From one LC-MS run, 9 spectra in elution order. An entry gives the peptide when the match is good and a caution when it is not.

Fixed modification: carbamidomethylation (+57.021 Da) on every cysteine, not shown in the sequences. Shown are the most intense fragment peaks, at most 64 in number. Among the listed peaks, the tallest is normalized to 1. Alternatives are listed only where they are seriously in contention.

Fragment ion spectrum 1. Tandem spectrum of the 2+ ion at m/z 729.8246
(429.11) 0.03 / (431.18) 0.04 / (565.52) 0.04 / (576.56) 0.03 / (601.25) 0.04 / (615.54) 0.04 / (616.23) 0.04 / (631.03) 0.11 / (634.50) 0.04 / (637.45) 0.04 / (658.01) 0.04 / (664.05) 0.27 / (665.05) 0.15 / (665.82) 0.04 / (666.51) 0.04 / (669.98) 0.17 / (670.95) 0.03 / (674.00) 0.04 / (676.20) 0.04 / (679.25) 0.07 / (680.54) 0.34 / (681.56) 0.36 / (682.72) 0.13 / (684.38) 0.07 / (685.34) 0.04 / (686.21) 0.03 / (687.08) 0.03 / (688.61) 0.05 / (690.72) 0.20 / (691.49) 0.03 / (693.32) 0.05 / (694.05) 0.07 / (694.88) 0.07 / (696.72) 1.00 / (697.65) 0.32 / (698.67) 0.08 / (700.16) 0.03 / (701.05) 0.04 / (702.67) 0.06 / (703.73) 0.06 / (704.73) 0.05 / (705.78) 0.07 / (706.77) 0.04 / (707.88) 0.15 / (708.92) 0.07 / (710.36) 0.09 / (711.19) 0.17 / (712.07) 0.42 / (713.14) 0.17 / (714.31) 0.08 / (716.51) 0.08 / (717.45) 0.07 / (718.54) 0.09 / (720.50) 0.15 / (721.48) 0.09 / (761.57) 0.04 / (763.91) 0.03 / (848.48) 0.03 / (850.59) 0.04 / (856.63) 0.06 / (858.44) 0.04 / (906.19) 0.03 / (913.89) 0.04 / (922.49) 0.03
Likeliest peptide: TPMCAHCNQAIR - 90%
Explained intensity: 3% | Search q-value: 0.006 | Measured neutral mass: 1457.635 Da
Explained peaks:
601.25: y5+
631.03: y10++
858.44: b7+

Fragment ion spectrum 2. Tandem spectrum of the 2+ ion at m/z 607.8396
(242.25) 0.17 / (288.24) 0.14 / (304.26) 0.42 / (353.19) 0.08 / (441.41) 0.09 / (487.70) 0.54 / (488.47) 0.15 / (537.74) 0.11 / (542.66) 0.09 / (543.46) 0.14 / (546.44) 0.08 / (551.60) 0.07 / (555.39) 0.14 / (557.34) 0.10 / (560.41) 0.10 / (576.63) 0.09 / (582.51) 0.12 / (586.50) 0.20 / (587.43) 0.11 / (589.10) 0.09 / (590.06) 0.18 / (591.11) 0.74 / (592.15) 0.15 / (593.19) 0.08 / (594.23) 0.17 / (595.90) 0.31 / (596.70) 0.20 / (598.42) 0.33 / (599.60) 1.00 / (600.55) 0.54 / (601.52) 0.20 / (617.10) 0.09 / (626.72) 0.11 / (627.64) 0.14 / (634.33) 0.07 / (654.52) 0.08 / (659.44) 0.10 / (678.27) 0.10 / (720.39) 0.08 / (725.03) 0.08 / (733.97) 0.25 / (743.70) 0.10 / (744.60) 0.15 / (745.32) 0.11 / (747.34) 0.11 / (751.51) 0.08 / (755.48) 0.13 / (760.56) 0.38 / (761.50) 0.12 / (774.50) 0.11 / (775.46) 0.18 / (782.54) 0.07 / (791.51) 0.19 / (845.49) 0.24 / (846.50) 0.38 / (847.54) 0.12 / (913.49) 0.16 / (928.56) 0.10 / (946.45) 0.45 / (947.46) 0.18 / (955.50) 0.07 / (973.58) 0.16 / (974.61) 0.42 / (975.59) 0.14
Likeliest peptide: LQKADIEEIR - 99%
Explained intensity: 18% | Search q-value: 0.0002 | Measured neutral mass: 1213.665 Da
Explained peaks:
242.25: b2+
288.24: y2+
353.19: b3-NH3+
441.41: b4+
487.70: y8++
546.44: y4+
551.60: y9++
598.42: parent-H2O++
659.44: y5+
774.50: y6+
845.49: y7+
955.50: y8-H2O+
973.58: y8+

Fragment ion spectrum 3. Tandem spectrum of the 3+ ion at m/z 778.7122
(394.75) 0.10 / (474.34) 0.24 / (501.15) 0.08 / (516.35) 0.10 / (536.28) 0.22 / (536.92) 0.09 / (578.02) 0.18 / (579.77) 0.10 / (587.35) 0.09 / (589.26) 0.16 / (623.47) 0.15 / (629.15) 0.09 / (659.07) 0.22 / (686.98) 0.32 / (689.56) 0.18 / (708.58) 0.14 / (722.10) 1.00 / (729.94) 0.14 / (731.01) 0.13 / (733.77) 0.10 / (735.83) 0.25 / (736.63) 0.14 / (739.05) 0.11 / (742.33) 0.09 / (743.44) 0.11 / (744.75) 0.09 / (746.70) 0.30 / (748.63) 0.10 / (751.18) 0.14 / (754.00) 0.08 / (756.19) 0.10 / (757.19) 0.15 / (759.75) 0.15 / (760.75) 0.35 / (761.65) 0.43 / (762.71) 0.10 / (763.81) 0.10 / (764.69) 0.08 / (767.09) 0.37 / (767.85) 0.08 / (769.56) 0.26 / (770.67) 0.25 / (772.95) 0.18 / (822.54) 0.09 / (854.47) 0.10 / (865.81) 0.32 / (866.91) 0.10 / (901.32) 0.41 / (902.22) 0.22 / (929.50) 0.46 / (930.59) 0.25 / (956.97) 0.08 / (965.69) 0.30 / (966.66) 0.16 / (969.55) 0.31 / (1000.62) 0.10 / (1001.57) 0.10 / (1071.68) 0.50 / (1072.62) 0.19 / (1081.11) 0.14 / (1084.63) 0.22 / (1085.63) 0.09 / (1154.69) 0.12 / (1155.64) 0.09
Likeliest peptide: EFKEAGEQVASSPADVAEKADR - 90%
Explained intensity: 24% | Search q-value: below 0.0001 | Measured neutral mass: 2333.115 Da
Explained peaks:
579.77: y11++ or b11-H2O++
587.35: b5-H2O+
623.47: y12++ or b12-H2O++
659.07: y13++
686.98: y20+++
689.56: y6+
708.58: y14++
865.81: y17++
901.32: y18++ or b8-H2O+
965.69: y19++
1071.68: y10+
1072.62: y10+ M+1

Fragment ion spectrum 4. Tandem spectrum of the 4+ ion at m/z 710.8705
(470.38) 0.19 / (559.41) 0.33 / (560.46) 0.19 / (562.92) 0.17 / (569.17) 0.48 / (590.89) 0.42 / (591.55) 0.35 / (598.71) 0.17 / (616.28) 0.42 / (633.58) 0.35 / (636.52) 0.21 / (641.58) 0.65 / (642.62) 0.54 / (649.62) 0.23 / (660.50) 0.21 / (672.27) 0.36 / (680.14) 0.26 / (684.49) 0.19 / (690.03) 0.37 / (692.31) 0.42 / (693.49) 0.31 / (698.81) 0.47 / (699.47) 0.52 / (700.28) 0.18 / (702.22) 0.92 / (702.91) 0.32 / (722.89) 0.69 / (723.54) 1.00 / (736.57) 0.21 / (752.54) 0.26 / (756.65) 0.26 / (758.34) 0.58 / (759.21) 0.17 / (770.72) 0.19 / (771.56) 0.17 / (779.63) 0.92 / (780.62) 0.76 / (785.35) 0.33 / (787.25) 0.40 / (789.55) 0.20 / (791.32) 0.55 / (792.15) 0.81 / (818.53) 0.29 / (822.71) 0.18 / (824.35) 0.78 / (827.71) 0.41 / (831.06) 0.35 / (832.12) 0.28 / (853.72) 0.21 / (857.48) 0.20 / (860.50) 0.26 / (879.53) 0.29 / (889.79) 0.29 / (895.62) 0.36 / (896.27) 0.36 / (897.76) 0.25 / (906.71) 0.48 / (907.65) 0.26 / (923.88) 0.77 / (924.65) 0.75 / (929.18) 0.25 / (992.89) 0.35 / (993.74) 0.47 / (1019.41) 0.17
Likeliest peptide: GVDVVVGGHTNTFLYTGNPPSKEVPAGK - 90%
Explained intensity: 11% | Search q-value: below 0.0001 | Measured neutral mass: 2839.453 Da
Explained peaks:
470.38: b5+
698.81: b14++
722.89: y14++
779.63: y15++
831.06: b16++

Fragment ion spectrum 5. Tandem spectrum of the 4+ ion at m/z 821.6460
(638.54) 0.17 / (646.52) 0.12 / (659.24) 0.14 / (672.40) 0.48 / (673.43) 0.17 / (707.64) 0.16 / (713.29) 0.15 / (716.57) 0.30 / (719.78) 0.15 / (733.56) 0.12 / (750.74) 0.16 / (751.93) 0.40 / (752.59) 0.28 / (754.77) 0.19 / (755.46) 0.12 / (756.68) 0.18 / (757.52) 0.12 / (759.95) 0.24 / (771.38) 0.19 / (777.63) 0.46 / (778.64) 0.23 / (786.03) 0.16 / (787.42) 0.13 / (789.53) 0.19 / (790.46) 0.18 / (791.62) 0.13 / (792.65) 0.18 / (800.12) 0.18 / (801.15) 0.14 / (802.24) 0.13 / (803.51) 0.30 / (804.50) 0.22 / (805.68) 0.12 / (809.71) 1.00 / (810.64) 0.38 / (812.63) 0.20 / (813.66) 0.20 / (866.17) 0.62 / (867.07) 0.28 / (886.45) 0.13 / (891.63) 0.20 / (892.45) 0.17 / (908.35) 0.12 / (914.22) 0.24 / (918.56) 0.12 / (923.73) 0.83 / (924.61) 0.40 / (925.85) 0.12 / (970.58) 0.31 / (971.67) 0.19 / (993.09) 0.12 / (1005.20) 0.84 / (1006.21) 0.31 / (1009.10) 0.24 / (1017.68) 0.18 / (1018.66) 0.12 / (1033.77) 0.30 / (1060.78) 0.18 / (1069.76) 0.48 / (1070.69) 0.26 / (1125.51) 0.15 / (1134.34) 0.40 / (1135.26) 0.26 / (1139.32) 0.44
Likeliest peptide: MKVWTSGQVEEYDLDADDINSRVEMKPK - 99%
Explained intensity: 32% | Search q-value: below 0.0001 | Measured neutral mass: 3282.555 Da
Explained peaks:
638.54: b11++
716.57: y12++
777.63: b13++
809.71: y14++
866.17: y15++
891.63: b15++
923.73: y16++
1005.20: y17++
1069.76: y18++
1134.34: y19++

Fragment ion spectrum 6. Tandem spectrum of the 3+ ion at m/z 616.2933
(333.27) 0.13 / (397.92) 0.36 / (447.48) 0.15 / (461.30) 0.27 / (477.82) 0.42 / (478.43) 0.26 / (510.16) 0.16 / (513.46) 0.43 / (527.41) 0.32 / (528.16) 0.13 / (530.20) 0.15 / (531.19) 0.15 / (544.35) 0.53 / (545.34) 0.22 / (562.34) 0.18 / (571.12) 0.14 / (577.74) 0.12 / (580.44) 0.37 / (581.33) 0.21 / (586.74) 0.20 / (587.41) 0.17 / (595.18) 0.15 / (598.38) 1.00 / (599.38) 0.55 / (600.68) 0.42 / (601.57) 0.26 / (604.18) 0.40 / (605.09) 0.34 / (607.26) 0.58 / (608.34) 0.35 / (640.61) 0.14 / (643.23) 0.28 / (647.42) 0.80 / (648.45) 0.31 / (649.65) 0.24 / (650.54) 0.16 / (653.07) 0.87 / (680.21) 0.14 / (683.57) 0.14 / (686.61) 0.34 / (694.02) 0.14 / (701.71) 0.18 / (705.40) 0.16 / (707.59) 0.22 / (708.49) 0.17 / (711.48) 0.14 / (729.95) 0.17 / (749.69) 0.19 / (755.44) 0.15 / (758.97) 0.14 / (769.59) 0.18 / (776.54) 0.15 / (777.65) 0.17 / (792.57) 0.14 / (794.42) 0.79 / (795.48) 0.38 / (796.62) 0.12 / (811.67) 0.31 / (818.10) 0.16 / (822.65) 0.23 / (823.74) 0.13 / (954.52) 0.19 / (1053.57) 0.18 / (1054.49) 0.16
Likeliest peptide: LKEYSSMDVFWQEGK - 99%
Explained intensity: 29% | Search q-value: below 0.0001 | Measured neutral mass: 1845.858 Da
Explained peaks:
333.27: y3+
397.92: y6++
447.48: y7++
461.30: y4+
477.82: b8++
527.41: b9++
600.68: b10++
647.42: y5+
648.45: y5+ M+1
694.02: b11++
794.42: y6+
795.48: y6+ M+1
822.65: b13++
954.52: b8+
1053.57: b9+

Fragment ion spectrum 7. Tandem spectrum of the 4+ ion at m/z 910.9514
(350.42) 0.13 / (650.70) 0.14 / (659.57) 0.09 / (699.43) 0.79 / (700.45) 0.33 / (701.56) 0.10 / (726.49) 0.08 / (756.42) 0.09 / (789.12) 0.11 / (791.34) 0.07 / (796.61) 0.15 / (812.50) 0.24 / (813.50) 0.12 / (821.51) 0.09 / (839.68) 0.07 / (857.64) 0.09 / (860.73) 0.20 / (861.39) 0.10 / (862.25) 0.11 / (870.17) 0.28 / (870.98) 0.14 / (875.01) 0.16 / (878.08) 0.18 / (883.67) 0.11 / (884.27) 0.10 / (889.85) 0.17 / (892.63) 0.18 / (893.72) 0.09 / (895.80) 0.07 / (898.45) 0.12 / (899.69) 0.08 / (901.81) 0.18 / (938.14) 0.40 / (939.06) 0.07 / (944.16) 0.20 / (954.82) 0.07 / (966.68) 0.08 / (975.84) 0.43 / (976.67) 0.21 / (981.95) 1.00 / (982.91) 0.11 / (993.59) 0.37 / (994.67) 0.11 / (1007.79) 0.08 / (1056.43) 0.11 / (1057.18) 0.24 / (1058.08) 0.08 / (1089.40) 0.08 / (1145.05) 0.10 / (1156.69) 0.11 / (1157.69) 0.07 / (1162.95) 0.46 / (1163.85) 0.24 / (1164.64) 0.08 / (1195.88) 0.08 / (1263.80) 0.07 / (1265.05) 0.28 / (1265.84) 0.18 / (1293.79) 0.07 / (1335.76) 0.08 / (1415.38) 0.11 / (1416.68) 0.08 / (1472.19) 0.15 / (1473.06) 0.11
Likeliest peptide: KREDAITQQNTIQNEAASLPDPGTSYLPQDPSR - 90%
Explained intensity: 45% | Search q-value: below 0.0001 | Measured neutral mass: 3639.776 Da
Explained peaks:
350.42: y6++
659.57: y12++
699.43: y6+
700.45: y6+ M+1
796.61: b7-H2O+
812.50: y7+
813.50: y7+ M+1
860.73: b24+++
889.85: b25+++
944.16: b26+++
975.84: y8+
976.67: y8+ M+1
981.95: b27+++
1156.69: b32+++ or a10+
1162.95: b21++
1415.38: b26++
1472.19: b27++

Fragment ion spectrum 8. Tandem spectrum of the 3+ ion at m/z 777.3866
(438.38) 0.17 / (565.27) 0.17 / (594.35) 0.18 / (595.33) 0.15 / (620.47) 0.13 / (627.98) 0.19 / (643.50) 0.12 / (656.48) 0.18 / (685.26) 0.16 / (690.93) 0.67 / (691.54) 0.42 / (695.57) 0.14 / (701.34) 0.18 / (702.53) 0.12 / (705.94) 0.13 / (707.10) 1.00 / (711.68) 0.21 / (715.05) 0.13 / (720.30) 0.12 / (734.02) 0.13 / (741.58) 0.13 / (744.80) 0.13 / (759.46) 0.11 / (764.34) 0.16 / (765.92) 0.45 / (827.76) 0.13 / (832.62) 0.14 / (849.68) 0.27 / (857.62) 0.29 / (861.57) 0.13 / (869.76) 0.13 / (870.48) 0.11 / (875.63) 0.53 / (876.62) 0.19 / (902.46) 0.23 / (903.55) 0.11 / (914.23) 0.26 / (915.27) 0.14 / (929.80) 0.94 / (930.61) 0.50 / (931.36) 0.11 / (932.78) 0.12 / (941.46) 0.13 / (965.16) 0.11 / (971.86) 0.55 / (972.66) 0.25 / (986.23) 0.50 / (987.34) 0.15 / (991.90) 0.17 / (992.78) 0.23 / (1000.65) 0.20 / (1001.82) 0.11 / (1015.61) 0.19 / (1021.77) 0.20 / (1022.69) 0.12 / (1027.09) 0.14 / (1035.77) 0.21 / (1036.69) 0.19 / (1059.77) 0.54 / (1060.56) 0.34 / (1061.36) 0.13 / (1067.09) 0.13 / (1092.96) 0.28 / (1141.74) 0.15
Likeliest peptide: MEKDLNELQTLIEAHFENR - 90%
Explained intensity: 20% | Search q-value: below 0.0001 | Measured neutral mass: 2329.138 Da
Explained peaks:
565.27: y4+
690.93: y17+++
715.05: b12++
857.62: y14++
902.46: y7+
903.55: y7+ M+1
914.23: y15++
971.86: y16++
1015.61: y8+
1021.77: b17++
1035.77: y17++

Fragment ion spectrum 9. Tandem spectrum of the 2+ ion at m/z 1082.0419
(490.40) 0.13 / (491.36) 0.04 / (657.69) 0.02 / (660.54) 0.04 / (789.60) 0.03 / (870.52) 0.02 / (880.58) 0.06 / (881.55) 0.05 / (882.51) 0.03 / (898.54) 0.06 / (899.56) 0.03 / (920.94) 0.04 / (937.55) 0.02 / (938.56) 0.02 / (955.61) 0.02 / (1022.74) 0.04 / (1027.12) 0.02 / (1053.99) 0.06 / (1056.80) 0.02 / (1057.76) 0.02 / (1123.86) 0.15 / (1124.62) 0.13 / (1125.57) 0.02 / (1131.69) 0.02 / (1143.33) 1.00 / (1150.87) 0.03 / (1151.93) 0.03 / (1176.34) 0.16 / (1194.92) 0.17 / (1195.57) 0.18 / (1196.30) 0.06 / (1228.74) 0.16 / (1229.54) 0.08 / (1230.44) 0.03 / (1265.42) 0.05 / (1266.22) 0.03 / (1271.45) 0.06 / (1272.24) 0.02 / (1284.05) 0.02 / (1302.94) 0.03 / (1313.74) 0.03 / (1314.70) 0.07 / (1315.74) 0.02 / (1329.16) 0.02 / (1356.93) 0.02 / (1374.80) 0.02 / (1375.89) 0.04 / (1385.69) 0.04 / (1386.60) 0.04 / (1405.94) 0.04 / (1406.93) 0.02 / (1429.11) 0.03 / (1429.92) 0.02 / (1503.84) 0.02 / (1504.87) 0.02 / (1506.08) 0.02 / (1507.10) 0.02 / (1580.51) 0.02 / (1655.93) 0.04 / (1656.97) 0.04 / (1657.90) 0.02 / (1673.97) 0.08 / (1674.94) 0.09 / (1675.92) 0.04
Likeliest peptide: SVYITFSSFENVEGLPAFR - 60%; else other - 40%
Measured neutral mass: 2162.069 Da
Explained peaks:
490.40: y4+
491.36: y4+ M+1
660.54: y6+
789.60: y7+
870.52: y8-H2O+
1131.69: y10+
1356.93: b12-H2O+
1374.80: b12+
1503.84: b13+
1504.87: b13+ M+1
1655.93: b15-H2O+
1673.97: b15+
1674.94: b15+ M+1

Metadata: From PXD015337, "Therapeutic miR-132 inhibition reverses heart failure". Organism: Rattus norvegicus. Recorded for this sample: material: neonatal rat cardiomyocytes, membrane protein fraction. Proteins were digested with trypsin. MS instrument: Orbitrap Fusion Lumos. Fragment masses are of low resolution, good to about 0.5 m/z.